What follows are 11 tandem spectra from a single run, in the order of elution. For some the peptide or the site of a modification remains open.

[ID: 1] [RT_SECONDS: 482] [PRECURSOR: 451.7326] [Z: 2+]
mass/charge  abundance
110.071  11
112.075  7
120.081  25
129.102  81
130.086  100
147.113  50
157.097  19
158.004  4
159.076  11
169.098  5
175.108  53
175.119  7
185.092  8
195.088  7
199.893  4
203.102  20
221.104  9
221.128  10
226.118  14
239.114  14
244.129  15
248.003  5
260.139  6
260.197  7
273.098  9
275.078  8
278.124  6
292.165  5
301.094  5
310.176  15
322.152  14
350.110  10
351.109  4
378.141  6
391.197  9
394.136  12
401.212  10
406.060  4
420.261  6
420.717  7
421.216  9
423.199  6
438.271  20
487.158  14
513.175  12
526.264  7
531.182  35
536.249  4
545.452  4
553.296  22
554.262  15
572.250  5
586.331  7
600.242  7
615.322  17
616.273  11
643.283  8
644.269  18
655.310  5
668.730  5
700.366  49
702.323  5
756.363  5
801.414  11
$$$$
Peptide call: TTFDKYK [99%]
Modifications: none; Cleavages seen: 6 of 6; Stretches of unproven order: none
Identified fragments:
* 120.08 = imm F
* 129.10 = y1-H2O
* 130.09 = y1-NH3
* 147.11 = y1
* 175.11 = a2
* 185.09 = b2-H2O
* 203.10 = b2
* 244.13 = internal-DK
* 292.17 = y2-H2O
* 310.18 = y2
* 391.20 = internal-FDK
* 401.21 = y6^2
* 420.26 = y3-H2O
* 438.27 = y3
* 553.30 = y4
* 554.26 = internal-FDKY
* 700.37 = y5
* 756.36 = b6
* 801.41 = y6

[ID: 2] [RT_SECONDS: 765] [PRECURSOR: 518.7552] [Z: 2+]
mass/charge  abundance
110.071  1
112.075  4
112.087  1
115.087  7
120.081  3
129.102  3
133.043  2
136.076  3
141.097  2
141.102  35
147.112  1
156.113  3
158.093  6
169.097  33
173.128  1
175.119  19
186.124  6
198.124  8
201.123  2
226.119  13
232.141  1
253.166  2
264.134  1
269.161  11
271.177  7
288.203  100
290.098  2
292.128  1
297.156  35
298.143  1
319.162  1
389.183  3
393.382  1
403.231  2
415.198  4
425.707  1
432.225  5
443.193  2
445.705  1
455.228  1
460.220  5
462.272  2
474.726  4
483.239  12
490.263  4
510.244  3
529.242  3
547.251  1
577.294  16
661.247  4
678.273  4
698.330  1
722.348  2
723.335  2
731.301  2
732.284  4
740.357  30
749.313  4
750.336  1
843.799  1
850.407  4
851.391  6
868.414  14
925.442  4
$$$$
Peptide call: KGEADTM[Oxidation]LR [80%]
Identified fragments:
* 112.09 = imm R-NH3
* 158.09 = y1-NH3
* 169.10 = b2-NH3
* 175.12 = y1
* 186.12 = b2
* 271.18 = y2-NH3
* 288.20 = y2
* 297.16 = b3-H2O
* 298.14 = b3-NH3
* 445.71 = y8-H2O^2
* 510.24 = parent-NH3^2
* 722.35 = y6
* 731.30 = b7-H2O
* 732.28 = b7-NH3
* 749.31 = b7
* 851.39 = y7

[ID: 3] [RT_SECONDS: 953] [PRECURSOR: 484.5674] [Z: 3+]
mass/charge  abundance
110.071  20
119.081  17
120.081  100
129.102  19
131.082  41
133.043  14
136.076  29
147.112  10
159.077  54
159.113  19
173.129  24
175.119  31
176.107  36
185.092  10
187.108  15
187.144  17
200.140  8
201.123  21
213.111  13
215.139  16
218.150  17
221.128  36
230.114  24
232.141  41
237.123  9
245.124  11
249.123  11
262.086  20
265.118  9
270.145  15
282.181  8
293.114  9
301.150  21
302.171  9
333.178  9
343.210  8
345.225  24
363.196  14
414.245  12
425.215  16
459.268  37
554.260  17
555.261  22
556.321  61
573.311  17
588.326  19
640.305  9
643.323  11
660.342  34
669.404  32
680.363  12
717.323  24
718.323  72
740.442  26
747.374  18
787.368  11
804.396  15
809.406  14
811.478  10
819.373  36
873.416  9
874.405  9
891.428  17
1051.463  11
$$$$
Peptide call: VSITC[Carbamidomethyl]SGSSNNIGR [99%]
Modifications: carbamidomethylation on C5; Cleavages seen: 11 of 13; Stretches of unproven order: V1-S2, I3-T4
Identified fragments:
* 133.04 = imm C(cam)
* 159.11 = a2
* 175.12 = y1
* 187.11 = b2
* 232.14 = y2
* 282.18 = b3-H2O
* 302.17 = internal-SIT
* 345.23 = y3
* 459.27 = y4
* 573.31 = y5
* 643.32 = y6-NH3
* 660.34 = y6
* 747.37 = y7
* 787.37 = y8-NH3
* 804.40 = y8
* 873.42 = y9-H2O
* 874.41 = y9-NH3
* 891.43 = y9
* 1051.46 = y10

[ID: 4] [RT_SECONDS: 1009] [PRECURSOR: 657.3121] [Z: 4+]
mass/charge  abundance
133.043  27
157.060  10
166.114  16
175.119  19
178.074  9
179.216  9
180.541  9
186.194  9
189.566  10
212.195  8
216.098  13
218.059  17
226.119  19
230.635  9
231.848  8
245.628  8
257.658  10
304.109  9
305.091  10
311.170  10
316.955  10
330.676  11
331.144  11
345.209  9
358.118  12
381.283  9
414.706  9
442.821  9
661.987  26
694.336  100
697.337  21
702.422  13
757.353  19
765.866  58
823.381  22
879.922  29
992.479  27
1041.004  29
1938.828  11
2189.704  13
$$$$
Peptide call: IGC[Carbamidomethyl]SQPPQIDHGTINSSSSAEERR [90%]
Modifications: carbamidomethylation on C3; Cleavages seen: 11 of 23; Stretches of unproven order: I1-C3, S4-Q5, P7-Q8, G12-S19, A20-E21
Identified fragments:
* 133.04 = imm C(cam)
* 166.11 = y2^2
* 175.12 = y1
* 216.10 = internal-SQ
* 218.06 = internal-GC[Carbamidomethyl]
* 226.12 = internal-QP
* 230.64 = y3^2
* 305.09 = internal-GC[Carbamidomethyl]S
* 330.68 = y5^2
* 331.14 = b3
* 661.99 = y18^3
* 694.34 = y19^3
* 697.34 = y13^2
* 757.35 = y14-NH3^2
* 765.87 = y14^2
* 823.38 = y15^2
* 879.92 = y16^2
* 992.48 = y18^2
* 1041.00 = y19^2

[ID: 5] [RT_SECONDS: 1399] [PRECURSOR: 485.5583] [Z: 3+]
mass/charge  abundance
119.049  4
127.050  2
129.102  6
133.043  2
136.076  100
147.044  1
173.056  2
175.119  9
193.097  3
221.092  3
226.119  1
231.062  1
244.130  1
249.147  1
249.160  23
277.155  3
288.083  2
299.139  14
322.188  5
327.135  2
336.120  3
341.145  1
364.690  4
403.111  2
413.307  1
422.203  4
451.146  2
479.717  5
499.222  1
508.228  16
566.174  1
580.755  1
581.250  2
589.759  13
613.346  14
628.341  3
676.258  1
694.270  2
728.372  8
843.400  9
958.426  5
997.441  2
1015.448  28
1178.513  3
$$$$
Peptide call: LYYGDDDKYFR [99%]
Modifications: none; Cleavages seen: 8 of 10; Stretches of unproven order: L1-Y2, K8-Y9
Identified fragments:
* 136.08 = imm Y
* 173.06 = internal-GD
* 175.12 = y1
* 193.10 = internal-YG-CO
* 221.09 = internal-YG
* 231.06 = internal-DD
* 244.13 = internal-DK
* 249.16 = a2
* 277.16 = b2
* 288.08 = internal-GDD
* 299.14 = internal-YY-CO
* 322.19 = y2
* 327.14 = internal-YY
* 336.12 = internal-YGD
* 364.69 = y5^2
* 403.11 = internal-GDDD
* 422.20 = y6^2
* 451.15 = internal-YGDD
* 479.72 = y7^2
* 499.22 = y8-H2O^2
* 508.23 = y8^2
* 580.76 = y9-H2O^2
* 581.25 = y9-NH3^2
* 589.76 = y9^2
* 613.35 = y4
* 728.37 = y5
* 843.40 = y6
* 958.43 = y7
* 997.44 = y8-H2O
* 1015.45 = y8
* 1178.51 = y9

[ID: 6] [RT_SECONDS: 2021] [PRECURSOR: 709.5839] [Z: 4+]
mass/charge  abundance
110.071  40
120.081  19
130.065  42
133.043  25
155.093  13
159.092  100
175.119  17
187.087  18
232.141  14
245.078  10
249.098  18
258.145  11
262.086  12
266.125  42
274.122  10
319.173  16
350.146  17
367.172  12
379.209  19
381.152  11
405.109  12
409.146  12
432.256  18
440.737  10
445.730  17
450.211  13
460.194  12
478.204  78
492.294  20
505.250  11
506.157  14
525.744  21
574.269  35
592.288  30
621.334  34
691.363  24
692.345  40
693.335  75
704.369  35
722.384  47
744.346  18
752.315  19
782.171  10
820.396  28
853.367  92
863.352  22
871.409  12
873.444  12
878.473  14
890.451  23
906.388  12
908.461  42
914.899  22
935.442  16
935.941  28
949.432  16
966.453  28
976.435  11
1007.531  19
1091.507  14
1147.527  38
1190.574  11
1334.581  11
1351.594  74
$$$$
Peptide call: HQLLETWVPDHQPC[Carbamidomethyl]QIC[Carbamidomethyl]TC[Carbamidomethyl]LSGR [99%]
Modifications: carbamidomethylation on C14, carbamidomethylation on C17 and carbamidomethylation on C19; Cleavages seen: 17 of 22; Stretches of unproven order: H1-Q2, P9-Q12, P13-C14
Identified fragments:
* 110.07 = imm H
* 133.04 = imm C(cam)
* 159.09 = imm W
* 175.12 = y1
* 232.14 = y2
* 249.10 = b2-NH3
* 258.15 = internal-LSG
* 262.09 = internal-C[Carbamidomethyl]T
* 266.13 = b2
* 274.12 = internal-IC[Carbamidomethyl]
* 319.17 = y3
* 350.15 = internal-PDH
* 379.21 = b3
* 381.15 = internal-DHQ
* 432.26 = y4
* 445.73 = b7-H2O^2
* 478.20 = internal-PDHQ
* 492.29 = b4
* 592.29 = y5
* 621.33 = b5
* 693.34 = y6
* 704.37 = b6-H2O
* 722.38 = b6
* 853.37 = y7
* 871.41 = b14^2
* 890.45 = b7-H2O
* 906.39 = y15-NH3^2
* 908.46 = b7
* 914.90 = y15^2
* 935.44 = b15^2
* 935.94 = b15^2 isotope
* 949.43 = y8-NH3
* 966.45 = y8
* 1007.53 = b8
* 1351.59 = y11

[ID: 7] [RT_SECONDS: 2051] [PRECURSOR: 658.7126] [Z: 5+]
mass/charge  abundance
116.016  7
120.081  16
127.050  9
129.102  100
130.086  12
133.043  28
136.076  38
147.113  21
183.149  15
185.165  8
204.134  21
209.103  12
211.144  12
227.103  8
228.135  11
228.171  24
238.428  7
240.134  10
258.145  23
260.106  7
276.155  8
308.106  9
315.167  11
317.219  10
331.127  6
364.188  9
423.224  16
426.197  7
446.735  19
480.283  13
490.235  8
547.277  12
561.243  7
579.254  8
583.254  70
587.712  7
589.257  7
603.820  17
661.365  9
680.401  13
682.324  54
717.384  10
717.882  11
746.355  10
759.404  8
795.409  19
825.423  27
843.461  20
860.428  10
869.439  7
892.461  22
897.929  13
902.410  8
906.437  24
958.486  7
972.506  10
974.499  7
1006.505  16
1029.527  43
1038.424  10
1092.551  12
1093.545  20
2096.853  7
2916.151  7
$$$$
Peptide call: VKPTELC[Carbamidomethyl]AGHLIGGTDSC[Carbamidomethyl]QGDSGGPLVC[Carbamidomethyl]FEK [90%]
Modifications: carbamidomethylation on C7, carbamidomethylation on C18 and carbamidomethylation on C28; Cleavages seen: 13 of 30; Stretches of unproven order: V1-K2, P3-H10, I12-G14, T15-D16, S17-S22
Identified fragments:
* 120.08 = imm F
* 129.10 = y1-H2O
* 130.09 = y1-NH3
* 133.04 = imm C(cam)
* 147.11 = y1
* 211.14 = b2-NH3
* 228.14 = internal-IGG
* 228.17 = b2
* 258.15 = y2-H2O
* 260.11 = internal-VC[Carbamidomethyl]
* 276.16 = y2
* 308.11 = internal-C[Carbamidomethyl]F
* 331.13 = internal-GGTD
* 423.22 = y3
* 446.74 = y7^2
* 547.28 = b10^2
* 583.25 = y4
* 603.82 = b11^2
* 682.32 = y5
* 717.38 = b14^2
* 717.88 = b14^2 isotope
* 746.36 = internal-PLVC[Carbamidomethyl]FE
* 795.41 = y6
* 825.42 = b16^2
* 860.43 = b17-NH3^2
* 892.46 = y7
* 1006.51 = y9
* 1093.55 = b10

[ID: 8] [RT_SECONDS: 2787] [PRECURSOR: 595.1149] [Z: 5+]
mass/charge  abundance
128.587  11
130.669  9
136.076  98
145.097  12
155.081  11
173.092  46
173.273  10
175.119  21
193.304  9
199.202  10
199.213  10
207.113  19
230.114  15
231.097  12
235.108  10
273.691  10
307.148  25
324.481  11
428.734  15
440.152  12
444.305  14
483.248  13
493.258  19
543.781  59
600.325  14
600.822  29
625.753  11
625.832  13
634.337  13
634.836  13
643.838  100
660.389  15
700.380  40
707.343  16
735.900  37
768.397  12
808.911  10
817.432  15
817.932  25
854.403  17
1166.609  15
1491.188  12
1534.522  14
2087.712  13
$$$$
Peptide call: ATSGLLGSHASAITAYALSLTEAPEDLRR [90%]
Modifications: none; Cleavages seen: 12 of 28; Stretches of unproven order: A1-T2, S3-I13, S19-L20, A23-D26, L27-R28
Identified fragments:
* 136.08 = imm Y
* 145.10 = a2
* 155.08 = b2-H2O
* 173.09 = b2
* 175.12 = y1
* 207.11 = internal-AY-CO
* 230.11 = internal-ASA
* 231.10 = internal-TE
* 235.11 = internal-AY
* 428.73 = y7^2
* 444.31 = y3
* 493.26 = y8^2
* 543.78 = y9^2
* 634.34 = b14^2
* 634.84 = y11-H2O^2
* 643.84 = y11^2
* 700.38 = y12^2
* 735.90 = y13^2
* 768.40 = y6-NH3
* 808.91 = y14-NH3^2
* 817.43 = y14^2
* 817.93 = y14^2 isotope
* 1166.61 = b13

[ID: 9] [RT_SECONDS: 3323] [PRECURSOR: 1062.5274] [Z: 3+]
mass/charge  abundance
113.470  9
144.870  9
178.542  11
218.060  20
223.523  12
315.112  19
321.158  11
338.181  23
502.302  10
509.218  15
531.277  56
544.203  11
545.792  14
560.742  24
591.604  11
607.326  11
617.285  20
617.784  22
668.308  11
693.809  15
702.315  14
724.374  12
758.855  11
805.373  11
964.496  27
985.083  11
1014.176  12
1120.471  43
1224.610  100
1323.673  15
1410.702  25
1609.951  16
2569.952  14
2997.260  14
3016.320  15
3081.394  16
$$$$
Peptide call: C[Carbamidomethyl]GPPPPIDNGDITSLLQSVYPPGMIVEYR [90%]
Modifications: carbamidomethylation on C1; Cleavages seen: 10 of 28; Stretches of unproven order: C1-G2, P6-D11, I12-Q17, P22-E27, Y28-R29
Identified fragments:
* 218.06 = b2
* 315.11 = b3
* 321.16 = y2-NH3
* 338.18 = y2
* 502.30 = internal-PPPPI
* 509.22 = b5
* 531.28 = y9^2
* 964.50 = y8
* 1120.47 = b11
* 1224.61 = y10
* 1323.67 = y11
* 1410.70 = y12

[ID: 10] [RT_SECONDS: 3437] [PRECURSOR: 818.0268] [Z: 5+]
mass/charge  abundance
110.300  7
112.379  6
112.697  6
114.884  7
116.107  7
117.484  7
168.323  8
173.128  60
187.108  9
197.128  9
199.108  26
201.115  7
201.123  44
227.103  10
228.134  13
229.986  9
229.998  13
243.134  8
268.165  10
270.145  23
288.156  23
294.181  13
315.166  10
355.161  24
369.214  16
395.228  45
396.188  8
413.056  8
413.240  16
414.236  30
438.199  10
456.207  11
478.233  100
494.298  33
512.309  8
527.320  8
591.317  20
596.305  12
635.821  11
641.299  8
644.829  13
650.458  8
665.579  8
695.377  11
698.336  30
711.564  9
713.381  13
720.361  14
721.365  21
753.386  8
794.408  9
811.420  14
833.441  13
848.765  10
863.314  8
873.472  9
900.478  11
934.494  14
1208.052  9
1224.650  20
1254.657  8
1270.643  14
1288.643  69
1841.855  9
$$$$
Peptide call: SISVGSTVLDLNTVASNIADSELPTITVPEQTLEIPSM[Oxidation]K [90%]
Modifications: oxidation on M38; Cleavages seen: 10 of 38; Stretches of unproven order: S1-I2, V4-L23, P24-V28, E30-Q31, P36-K39
Identified fragments:
* 173.13 = a2
* 187.11 = internal-SV
* 197.13 = internal-VP
* 199.11 = internal-PT
* 201.12 = b2
* 227.10 = internal-PE
* 228.13 = internal-LN
* 243.13 = internal-EL
* 270.15 = b3-H2O
* 288.16 = b3
* 315.17 = internal-NTV
* 355.16 = internal-PEQ
* 369.21 = b4-H2O
* 413.24 = internal-PTIT
* 414.24 = y4-CH4SO
* 456.21 = internal-PEQT
* 478.23 = y4
* 512.31 = internal-PTITV
* 527.32 = y5-CH4SO
* 591.32 = y5
* 596.31 = y10^2
* 635.82 = y11-H2O^2
* 644.83 = y11^2
* 698.34 = internal-PEQTLE
* 713.38 = b8-H2O
* 720.36 = y6
* 833.44 = y7
* 900.48 = y16^2
* 934.49 = y8
* 1224.65 = y11-CH4SO
* 1270.64 = b13-NH3
* 1288.64 = y11

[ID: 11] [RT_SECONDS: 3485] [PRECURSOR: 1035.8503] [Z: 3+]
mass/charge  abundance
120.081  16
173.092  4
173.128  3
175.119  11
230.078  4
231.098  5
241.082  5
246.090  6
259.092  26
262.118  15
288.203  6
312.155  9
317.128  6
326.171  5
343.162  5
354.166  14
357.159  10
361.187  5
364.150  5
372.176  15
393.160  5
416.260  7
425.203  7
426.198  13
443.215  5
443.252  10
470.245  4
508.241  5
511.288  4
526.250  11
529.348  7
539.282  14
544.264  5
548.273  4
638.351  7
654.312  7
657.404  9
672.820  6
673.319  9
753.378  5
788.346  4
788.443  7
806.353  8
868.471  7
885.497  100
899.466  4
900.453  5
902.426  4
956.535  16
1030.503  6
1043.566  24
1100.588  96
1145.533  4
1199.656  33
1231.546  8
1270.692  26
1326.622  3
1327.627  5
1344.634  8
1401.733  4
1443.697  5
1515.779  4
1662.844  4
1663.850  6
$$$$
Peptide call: EELATFDPVDNIVFNMAVGSAPMQLQLR [99%]
Modifications: none; Cleavages seen: 22 of 27; Stretches of unproven order: F6-D7, P8-N11
Identified fragments:
* 120.08 = imm F
* 173.09 = internal-AT
* 175.12 = y1
* 230.08 = internal-DN
* 231.10 = a2
* 241.08 = b2-H2O
* 246.09 = internal-NM
* 259.09 = b2
* 262.12 = internal-FN
* 288.20 = y2
* 312.16 = internal-DPV
* 317.13 = internal-NMA
* 343.16 = internal-DNI
* 354.17 = b3-H2O
* 357.16 = internal-PMQ
* 361.19 = internal-VFN
* 364.15 = internal-TFD
* 372.18 = b3
* 393.16 = internal-FNM
* 416.26 = y3
* 425.20 = b4-H2O
* 426.20 = internal-PVDN
* 443.22 = b4
* 443.25 = y7^2
* 470.25 = internal-PMQL
* 526.25 = b5-H2O
* 529.35 = y4
* 539.28 = internal-PVDNI
* 544.26 = b5
* 638.35 = internal-PVDNIV
* 657.40 = y5
* 673.32 = b6-H2O
* 788.35 = b7-H2O
* 788.44 = y6
* 806.35 = b7
* 868.47 = y7-NH3
* 885.50 = y7
* 956.54 = y8
* 1043.57 = y9
* 1100.59 = y10
* 1199.66 = y11
* 1231.55 = b11
* 1270.69 = y12
* 1326.62 = b12-H2O
* 1327.63 = b12-H2O isotope
* 1344.63 = b12
* 1401.73 = y13
* 1443.70 = b13
* 1515.78 = y14
* 1662.84 = y15
* 1663.85 = y15 isotope

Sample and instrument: Proteolysis was carried out with trypsin. For these measurements the instrument was Q Exactive.